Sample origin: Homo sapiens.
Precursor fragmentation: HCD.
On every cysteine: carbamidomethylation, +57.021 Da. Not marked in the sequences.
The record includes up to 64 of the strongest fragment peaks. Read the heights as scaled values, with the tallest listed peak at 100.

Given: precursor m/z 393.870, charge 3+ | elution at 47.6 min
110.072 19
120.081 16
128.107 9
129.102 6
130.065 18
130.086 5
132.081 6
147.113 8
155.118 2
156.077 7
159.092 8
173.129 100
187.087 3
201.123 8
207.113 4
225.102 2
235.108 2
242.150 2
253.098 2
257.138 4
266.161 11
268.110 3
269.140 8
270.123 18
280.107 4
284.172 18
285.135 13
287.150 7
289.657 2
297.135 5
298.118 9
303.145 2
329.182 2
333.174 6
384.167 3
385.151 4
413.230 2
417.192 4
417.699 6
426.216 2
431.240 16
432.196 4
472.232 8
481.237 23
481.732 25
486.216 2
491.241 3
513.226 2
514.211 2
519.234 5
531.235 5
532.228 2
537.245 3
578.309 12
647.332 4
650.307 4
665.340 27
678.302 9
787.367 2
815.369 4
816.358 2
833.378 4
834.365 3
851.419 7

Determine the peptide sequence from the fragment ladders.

The precursor's neutral mass is 1178.588 Da, given m/z 393.870 and charge 3+.

y ions: C-terminus first, starting mass water plus a proton (19.018):
y1 147.113: +128.095 = K
y2 284.172: +137.059 = H
y3 431.240: +147.068 = F
y4 578.309: +147.069 = F
y5 665.340: +87.031 = S
y6 851.419: +186.079 = W
Step from the last y ion to MH+: 328.18 = a stretch of undetermined residues

Here is the b series, read from the N-terminus and starting from a proton (1.007):
b2 201.123: +200.116 = possibly L/I + S, or T + V
b3 329.182: +128.059 = Q

From these steps alone: <200.116>QWSFFHK.

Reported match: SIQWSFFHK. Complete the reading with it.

Gap 200.116 -> SI (200.116)
Total: 1178.587 Da calculated, 1178.588 Da from the precursor.

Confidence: very high
Fragment ions:
  110.072 imm(H)
  120.081 imm(F)
  129.102 y1-H2O
  130.086 y1-NH3
  147.113 y1
  159.092 imm(W)
  173.129 a2
  201.123 b2
  207.113 internal-SF-CO
  235.108 internal-SF
  242.150 internal-IQ
  257.138 internal-FH-CO
  266.161 y2-H2O
  284.172 y2
  285.135 internal-FH
  289.657 y4++
  329.182 b3
  333.174 y5++
  413.230 y3-H2O
  417.699 y6-NH3++
  426.216 y6++
  431.240 y3
  481.237 y7-H2O++
  481.732 y7-NH3++
  519.234 internal-SFFH
  578.309 y4
  647.332 y5-H2O
  665.340 y5
  851.419 y6